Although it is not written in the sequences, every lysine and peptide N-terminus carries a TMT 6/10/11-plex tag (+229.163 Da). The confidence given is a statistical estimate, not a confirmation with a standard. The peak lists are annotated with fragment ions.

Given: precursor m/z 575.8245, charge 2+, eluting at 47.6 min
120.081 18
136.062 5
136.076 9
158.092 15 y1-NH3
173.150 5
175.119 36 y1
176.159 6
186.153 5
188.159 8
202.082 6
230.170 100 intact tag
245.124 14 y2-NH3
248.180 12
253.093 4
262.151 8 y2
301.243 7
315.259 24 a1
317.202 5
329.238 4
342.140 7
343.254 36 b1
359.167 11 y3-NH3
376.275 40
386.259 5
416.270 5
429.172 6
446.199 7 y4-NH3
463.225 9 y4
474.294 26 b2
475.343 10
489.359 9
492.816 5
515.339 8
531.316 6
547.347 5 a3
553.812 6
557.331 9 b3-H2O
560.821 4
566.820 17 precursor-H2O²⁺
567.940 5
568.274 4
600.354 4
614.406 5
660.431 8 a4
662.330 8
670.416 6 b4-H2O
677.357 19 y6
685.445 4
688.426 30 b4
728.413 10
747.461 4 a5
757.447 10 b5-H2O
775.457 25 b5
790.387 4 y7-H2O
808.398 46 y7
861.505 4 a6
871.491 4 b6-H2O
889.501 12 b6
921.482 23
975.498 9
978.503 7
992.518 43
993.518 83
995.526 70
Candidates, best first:
1. LMTLSNSR	99%
Elemental formula: C45[13C]4H88N13[15N]O15S; Monoisotopic mass: 1149.6379 Da; Precursor error: -3.0 ppm; Bond coverage: 6 of 7; Neutral mass: 1149.634 Da; Order not shown by the fragments: T3-L4

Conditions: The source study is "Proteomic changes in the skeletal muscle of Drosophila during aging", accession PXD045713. Source organism: Drosophila melanogaster. Experimental condition: run type: fraction series; strain: w1118; material: thorax (skeletal muscle), male; mixed conditions: age 1 week and 8 weeks; fraction: 10. Digested with trypsin. Instrument: Orbitrap Fusion; fragmentation: HCD.